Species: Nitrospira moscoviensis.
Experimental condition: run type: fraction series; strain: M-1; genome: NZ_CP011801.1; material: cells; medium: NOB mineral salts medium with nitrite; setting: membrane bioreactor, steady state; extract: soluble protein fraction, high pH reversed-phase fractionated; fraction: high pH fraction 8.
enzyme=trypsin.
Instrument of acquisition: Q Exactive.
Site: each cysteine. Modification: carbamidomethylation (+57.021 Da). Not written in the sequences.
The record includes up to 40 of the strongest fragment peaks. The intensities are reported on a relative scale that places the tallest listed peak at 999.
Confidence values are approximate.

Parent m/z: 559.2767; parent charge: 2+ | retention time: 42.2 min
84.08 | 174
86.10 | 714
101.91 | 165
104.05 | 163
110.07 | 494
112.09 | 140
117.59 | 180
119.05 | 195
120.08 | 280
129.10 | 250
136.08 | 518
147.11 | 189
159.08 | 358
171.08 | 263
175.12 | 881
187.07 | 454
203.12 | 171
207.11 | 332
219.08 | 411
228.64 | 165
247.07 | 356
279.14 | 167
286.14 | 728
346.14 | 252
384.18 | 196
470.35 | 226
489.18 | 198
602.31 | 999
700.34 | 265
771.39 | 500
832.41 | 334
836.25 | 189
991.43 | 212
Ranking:
1. DAVMVPCAVR (90%)
Modified residues: only the fixed ones
Elemental formula: C46H80N14O14S2
Precursor mass error: -2.8 ppm
Cleavages seen: 4 of 9
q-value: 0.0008
Source protein: Glutathionylspermidine synthase pre-ATP-grasp-like domain-containing protein (NITMOv2_4077, A0A0K2GHR0)
Residues: 480-489
Species: Nitrospira moscoviensis
Neutral mass: 1116.539 Da
Peaks accounted for: 104.05: imm. M; 112.09: imm. R-NH3; 159.08: a2; 175.12: y1; 187.07: b2; 286.14: b3; 602.31: y5; 832.41: y7